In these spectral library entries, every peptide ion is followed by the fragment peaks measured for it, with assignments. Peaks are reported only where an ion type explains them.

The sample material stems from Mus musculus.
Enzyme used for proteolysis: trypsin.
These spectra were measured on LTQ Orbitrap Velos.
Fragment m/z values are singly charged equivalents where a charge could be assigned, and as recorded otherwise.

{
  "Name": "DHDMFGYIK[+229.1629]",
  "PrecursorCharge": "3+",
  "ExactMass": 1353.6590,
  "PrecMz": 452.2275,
  "mz_values": [120.081, 136.076, 230.170, 253.094, 368.120, 376.277, 489.360, 499.161, 703.253],
  "intensity_values": [7026, 9999, 1792, 1443, 2124, 9145, 4213, 1282, 1748],
  "annotation": ["imm F", "imm Y", "intact tag", "b(2)", "b(3)", "y(1)", "y(2)", "b(4)", "b(6)"]
}
Estimated probability: 99%